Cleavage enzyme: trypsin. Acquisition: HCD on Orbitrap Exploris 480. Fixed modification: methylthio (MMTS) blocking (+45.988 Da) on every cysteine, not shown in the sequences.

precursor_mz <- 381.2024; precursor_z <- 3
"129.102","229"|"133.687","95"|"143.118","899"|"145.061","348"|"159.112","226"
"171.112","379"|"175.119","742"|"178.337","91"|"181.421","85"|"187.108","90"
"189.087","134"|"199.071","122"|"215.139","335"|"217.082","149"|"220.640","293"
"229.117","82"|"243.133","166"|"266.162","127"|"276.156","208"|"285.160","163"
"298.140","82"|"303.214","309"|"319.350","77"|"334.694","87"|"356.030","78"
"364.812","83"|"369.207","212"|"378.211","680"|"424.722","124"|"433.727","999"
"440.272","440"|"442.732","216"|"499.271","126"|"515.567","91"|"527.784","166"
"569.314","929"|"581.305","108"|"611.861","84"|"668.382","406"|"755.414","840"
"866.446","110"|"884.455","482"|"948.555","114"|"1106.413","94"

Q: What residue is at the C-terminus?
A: Arginine (R)

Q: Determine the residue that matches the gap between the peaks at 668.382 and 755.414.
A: The step is 87.032; serine (S) has residue mass 87.032 and matches it.

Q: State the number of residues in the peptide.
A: A total of 10 residues.

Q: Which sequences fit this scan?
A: {"SGLESVEHKR": "99%"}

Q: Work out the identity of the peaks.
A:
143.118	internal GL-CO
145.061	b2
159.112	internal SV-CO
171.112	internal GL
175.119	y1
187.108	internal SV
189.087	internal ES-CO
199.071	internal ES-H2O
215.139	internal LE-CO
217.082	internal ES
220.640	y3++
229.117	internal VE
243.133	internal LE
266.162	internal HK
276.156	y4-H2O++
285.160	y4++
303.214	y2
334.694	y5++
369.207	y6-H2O++
378.211	y6++
433.727	y7-H2O++
440.272	y3
442.732	y7++
499.271	y8++
527.784	y9++
569.314	y4
668.382	y5
755.414	y6
866.446	y7-H2O
884.455	y7

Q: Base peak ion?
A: For m/z 433.727, the assignment is y7-H2O++: the last 7 residues (ESVEHKR), charge 2+ after loss of water.

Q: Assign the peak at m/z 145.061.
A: The identity of the m/z 145.061 peak is b2: the first 2 residues (SG), charge 1+.

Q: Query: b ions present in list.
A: b2.

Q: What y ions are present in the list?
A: y1, y2, y3, y4, y5, y6, y7, y8 and y9.